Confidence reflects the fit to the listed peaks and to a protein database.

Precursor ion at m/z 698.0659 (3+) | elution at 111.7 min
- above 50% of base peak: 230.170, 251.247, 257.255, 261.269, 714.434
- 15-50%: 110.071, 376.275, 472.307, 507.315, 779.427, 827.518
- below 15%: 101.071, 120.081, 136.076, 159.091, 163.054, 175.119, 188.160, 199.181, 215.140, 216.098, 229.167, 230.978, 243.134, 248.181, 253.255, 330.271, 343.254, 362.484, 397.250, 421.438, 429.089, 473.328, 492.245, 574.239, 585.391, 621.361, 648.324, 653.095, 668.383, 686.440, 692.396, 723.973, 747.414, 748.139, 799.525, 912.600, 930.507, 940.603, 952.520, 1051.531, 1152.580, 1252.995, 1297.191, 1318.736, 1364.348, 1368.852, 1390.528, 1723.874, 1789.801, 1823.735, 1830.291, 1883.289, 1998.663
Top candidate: NK(tmt)LELLTGSQSANMK(tmt) (99%)
Source protein: Tubulin-folding cofactor B (MGAL_10B078236, A0A8B6E569)
Location: 40-54
Protein's organism: Mytilus galloprovincialis
Order not shown by the fragments: N1-K2, G8-Q10
Peak annotations: 230.170 is cleaved tag; 714.434 is b4; 472.307 is b2; 376.275 is y1; 779.427 is y5; 827.518 is b5; 507.315 is y2; 621.361 is y3; 585.391 is b3; 799.525 is a5; 692.396 is y4; 686.440 is a4; 1152.580 is y9; 1051.531 is y8; 940.603 is b6; 101.071 is immonium Q

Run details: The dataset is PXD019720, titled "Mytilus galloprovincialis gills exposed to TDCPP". Sampled organism(s): Mytilus galloprovincialis. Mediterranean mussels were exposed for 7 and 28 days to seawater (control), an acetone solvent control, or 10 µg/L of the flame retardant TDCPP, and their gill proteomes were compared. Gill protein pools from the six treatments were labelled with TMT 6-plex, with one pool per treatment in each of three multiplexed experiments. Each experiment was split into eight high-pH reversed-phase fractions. Recorded for this sample: run type: fraction series; material: gills; mixed conditions: control, solvent control (acetone) and TDCPP 10 µg/L at 7 and 28 days; extract: high pH reversed-phase peptide fraction; fraction: fraction 6. Proteins were cut into peptides with trypsin. Tandem mass spectra were obtained on LTQ Orbitrap Elite.